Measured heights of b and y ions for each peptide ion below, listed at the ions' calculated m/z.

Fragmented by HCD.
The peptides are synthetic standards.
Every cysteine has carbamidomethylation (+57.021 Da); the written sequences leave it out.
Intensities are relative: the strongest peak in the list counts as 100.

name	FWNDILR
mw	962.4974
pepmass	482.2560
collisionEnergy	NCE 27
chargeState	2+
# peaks
• 175.12 : 4 = y1
• 288.20 : 4 = y2
• 334.15 : 19 = b2
• 401.29 : 8 = y3
• 408.72 : 3 = y6^2
• 448.20 : 1 = b3
• 516.31 : 12 = y4
• 563.22 : 1 = b4
• 630.36 : 100 = y5
• 676.31 : 1 = b5
• 816.44 : 22 = y6
$$$$

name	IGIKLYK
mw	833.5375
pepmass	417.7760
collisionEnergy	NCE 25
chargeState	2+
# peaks
• 147.11 : 18 = y1
• 171.11 : 14 = b2
• 284.20 : 3 = b3
• 310.18 : 9 = y2
• 332.72 : 10 = y5^2
• 361.23 : 45 = y6^2
• 412.29 : 12 = b4
• 423.26 : 14 = y3
• 525.38 : 8 = b5
• 551.36 : 21 = y4
• 664.44 : 21 = y5
• 688.44 : 13 = b6
• 721.46 : 100 = y6
$$$$

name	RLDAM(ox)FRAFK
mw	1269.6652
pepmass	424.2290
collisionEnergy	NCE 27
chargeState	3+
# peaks
• 147.11 : 31 = y1
• 193.11 : 1 = b3^2
• 228.63 : 1 = b4^2
• 261.16 : 1 = y4^2
• 270.19 : 3 = b2
• 294.18 : 6 = y2
• 302.15 : 4 = b5^2
• 334.70 : 4 = y5^2
• 365.22 : 4 = y3
• 385.22 : 47 = b3
• 408.22 : 4 = y6^2
• 443.73 : 28 = y7^2
• 453.73 : 19 = b7^2
• 456.26 : 36 = b4
• 489.25 : 34 = b8^2
• 501.25 : 2 = y8^2
• 521.32 : 4 = y4
• 557.79 : 3 = y9^2
• 562.79 : 100 = b9^2
• 603.29 : 6 = b5
• 668.39 : 8 = y5
• 815.42 : 1 = y6
• 1001.49 : 1 = y8
$$$$

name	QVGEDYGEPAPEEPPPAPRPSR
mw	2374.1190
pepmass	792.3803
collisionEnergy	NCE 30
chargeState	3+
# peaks
• 175.12 : 5 = y1
• 228.13 : 10 = b2
• 285.16 : 3 = b3
• 306.68 : 1 = y5^2
• 359.20 : 3 = y3
• 390.73 : 4 = y7^2
• 414.20 : 2 = b4
• 439.25 : 9 = y8^2
• 487.78 : 64 = y9^2
• 529.23 : 1 = b5
• 552.30 : 6 = y10^2
• 616.82 : 1 = y11^2
• 665.35 : 36 = y12^2
• 692.29 : 2 = b6
• 700.87 : 5 = y13^2
• 749.39 : 100 = y14^2
• 780.45 : 1 = y7
• 813.92 : 5 = y15^2
• 842.43 : 28 = y16^2
• 877.50 : 2 = y8
• 878.35 : 2 = b8
• 923.96 : 25 = y17^2
• 974.55 : 12 = y9
• 981.47 : 15 = y18^2
• 1045.99 : 3 = y19^2
• 1057.49 : 2 = b20^2
• 1074.50 : 40 = y20^2
• 1124.04 : 3 = y21^2
• 1329.69 : 1 = y12
$$$$

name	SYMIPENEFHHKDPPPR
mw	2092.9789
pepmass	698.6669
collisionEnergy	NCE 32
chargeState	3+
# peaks
• 175.12 : 1 = y1
• 251.10 : 33 = b2
• 272.17 : 2 = y2
• 369.22 : 2 = y3
• 382.14 : 24 = b3
• 423.73 : 1 = y7^2
• 466.28 : 100 = y4
• 495.23 : 2 = b4
• 581.30 : 1 = y5
• 687.34 : 2 = y11^2
• 751.86 : 1 = y12^2
• 757.35 : 2 = b12^2
• 800.39 : 20 = y13^2
• 846.46 : 1 = y7
• 856.93 : 2 = y14^2
• 863.39 : 1 = b14^2
• 922.45 : 3 = y15^2
• 983.52 : 1 = y8
$$$$

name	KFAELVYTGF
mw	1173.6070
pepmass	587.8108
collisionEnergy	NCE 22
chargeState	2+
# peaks
• 166.09 : 71 = y1
• 223.11 : 95 = y2
• 276.17 : 2 = b2
• 324.16 : 58 = y3
• 344.71 : 1 = b6^2
• 347.21 : 4 = b3
• 426.24 : 5 = b7^2
• 476.25 : 11 = b4
• 476.76 : 11 = b8^2
• 487.22 : 63 = y4
• 505.27 : 4 = b9^2
• 586.29 : 15 = y5
• 589.33 : 31 = b5
• 688.40 : 100 = b6
• 699.37 : 6 = y6
• 828.41 : 3 = y7
• 851.47 : 80 = b7
• 899.45 : 2 = y8
• 952.51 : 88 = b8
• 1009.54 : 62 = b9
$$$$

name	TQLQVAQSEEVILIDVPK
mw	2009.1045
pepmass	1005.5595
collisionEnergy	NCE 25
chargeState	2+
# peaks
• 230.11 : 49 = b2
• 244.17 : 29 = y2
• 343.20 : 23 = b3
• 343.23 : 8 = y3
• 458.26 : 28 = y4
• 471.26 : 36 = b4
• 570.32 : 37 = b5
• 571.34 : 20 = y5
• 641.36 : 19 = b6
• 684.43 : 25 = y6
• 769.42 : 9 = b7
• 797.51 : 14 = y7
• 834.46 : 11 = y15^2
• 856.45 : 7 = b8
• 891.01 : 18 = y16^2
• 896.58 : 7 = y8
• 1025.62 : 8 = y9
• 1114.54 : 3 = b10
• 1154.67 : 17 = y10
• 1213.61 : 9 = b11
• 1241.70 : 50 = y11
• 1326.69 : 10 = b12
• 1369.76 : 42 = y12
• 1439.77 : 8 = b13
• 1440.79 : 100 = y13
• 1539.86 : 41 = y14
• 1552.86 : 2 = b14
• 1667.92 : 18 = y15
• 1781.01 : 7 = y16
$$$$

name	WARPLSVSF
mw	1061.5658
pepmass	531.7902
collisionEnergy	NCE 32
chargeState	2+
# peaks
• 166.09 : 100 = y1
• 253.12 : 85 = y2
• 414.22 : 15 = b3
• 624.36 : 7 = b5
• 711.39 : 41 = b6
• 810.46 : 62 = b7
• 876.49 : 12 = y8
• 897.49 : 33 = b8
$$$$

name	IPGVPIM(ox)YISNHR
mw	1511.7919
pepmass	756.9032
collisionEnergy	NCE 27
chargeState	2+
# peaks
• 175.12 : 9 = y1
• 211.14 : 11 = b2
• 268.17 : 23 = b3
• 312.18 : 3 = y2
• 367.23 : 55 = b4
• 426.22 : 3 = y3
• 464.29 : 3 = b5
• 468.72 : 4 = y7^2
• 513.25 : 11 = y4
• 525.26 : 4 = y8^2
• 573.79 : 71 = y9^2
• 577.37 : 3 = b6
• 623.32 : 6 = y10^2
• 626.34 : 5 = y5
• 651.83 : 7 = y11^2
• 700.36 : 70 = y12^2
• 724.41 : 3 = b7
• 789.40 : 8 = y6
• 936.44 : 8 = y7
• 1000.55 : 3 = b9
• 1049.52 : 5 = y8
• 1146.57 : 100 = y9
• 1302.66 : 8 = y11
$$$$

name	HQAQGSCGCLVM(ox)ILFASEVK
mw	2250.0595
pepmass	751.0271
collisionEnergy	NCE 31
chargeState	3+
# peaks
• 147.11 : 32 = y1
• 246.18 : 24 = y2
• 266.12 : 17 = b2
• 337.16 : 6 = b3
• 375.22 : 15 = y3
• 413.67 : 9 = b8^2
• 462.26 : 42 = y4
• 465.22 : 30 = b4
• 493.68 : 21 = b9^2
• 522.24 : 6 = b5
• 527.29 : 7 = y9^2
• 533.29 : 39 = y5
• 550.22 : 37 = b10^2
• 576.82 : 7 = y10^2
• 599.76 : 29 = b11^2
• 609.27 : 25 = b6
• 633.36 : 6 = y11^2
• 673.28 : 25 = b12^2
• 680.36 : 94 = y6
• 769.30 : 18 = b7
• 793.45 : 94 = y7
• 826.33 : 23 = b8
• 906.53 : 71 = y8
• 986.36 : 79 = b9
• 1053.56 : 100 = y9
• 1099.44 : 67 = b10
• 1152.63 : 44 = y10
• 1198.51 : 26 = b11
• 1345.54 : 8 = b12
$$$$